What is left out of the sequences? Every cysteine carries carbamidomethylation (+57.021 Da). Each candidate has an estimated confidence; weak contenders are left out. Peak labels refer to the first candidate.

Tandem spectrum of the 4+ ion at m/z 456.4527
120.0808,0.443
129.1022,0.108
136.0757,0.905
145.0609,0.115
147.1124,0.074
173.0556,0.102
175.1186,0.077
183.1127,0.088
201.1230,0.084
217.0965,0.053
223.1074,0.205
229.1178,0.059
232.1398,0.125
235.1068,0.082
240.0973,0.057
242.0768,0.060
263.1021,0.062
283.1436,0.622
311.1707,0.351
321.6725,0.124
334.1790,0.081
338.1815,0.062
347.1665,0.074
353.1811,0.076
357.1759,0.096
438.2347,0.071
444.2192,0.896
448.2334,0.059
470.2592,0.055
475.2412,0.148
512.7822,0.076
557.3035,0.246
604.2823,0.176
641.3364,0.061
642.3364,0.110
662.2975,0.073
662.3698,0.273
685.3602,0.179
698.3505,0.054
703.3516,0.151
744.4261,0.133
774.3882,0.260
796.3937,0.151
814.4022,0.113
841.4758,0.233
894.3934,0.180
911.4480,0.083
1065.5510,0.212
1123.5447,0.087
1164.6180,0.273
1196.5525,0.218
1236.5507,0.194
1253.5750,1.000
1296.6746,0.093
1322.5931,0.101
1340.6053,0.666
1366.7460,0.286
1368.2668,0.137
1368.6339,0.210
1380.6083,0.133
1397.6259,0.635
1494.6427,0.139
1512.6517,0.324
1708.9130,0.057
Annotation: {"y1": 175.1186, "y2": 338.1815, "y3": 475.2412, "y4": 604.2823, "y5": 703.3516, "y6": 774.3882, "y7": 911.4480, "y10": 1196.5525, "y11": 1253.5750, "y12": 1340.6053, "y13": 1397.6259, "y14": 1512.6517, "y11-NH3": 1236.5507, "y12-H2O": 1322.5931, "y12-NH3^2": 662.2975, "y13-NH3": 1380.6083, "y14-H2O": 1494.6427, "a2": 283.1436, "int. GS": 145.0609, "int. DG": 173.0556, "int. VE-CO": 201.1230, "int. VE": 229.1178, "int. FD-CO": 235.1068, "int. FD": 263.1021, "immonium F": 120.0808, "immonium Y": 136.0757}
Matches:
- YFDGSGGNNHAVEHYR: 0.99
PTMs: none
Chemical formula: C79H107N25O26
Precursor mass error: -0.1 ppm
Explained intensity: 54%
Bonds covered: 12 of 15
Measured neutral mass: 1821.782 Da

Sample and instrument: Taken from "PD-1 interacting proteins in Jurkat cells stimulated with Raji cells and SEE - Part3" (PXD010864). The sample analysed here came from Homo sapiens. Recorded for this sample: strain: Jurkat T cells with Raji B cells; material: cell lysate; extract: Strep-Tactin affinity purification of PD-1 complexes. Proteins were cut into peptides with trypsin. The instrument in this experiment was Orbitrap Fusion Lumos. Peaks come from MaxQuant's processed lists, in which most multiply charged fragments are given as 1+.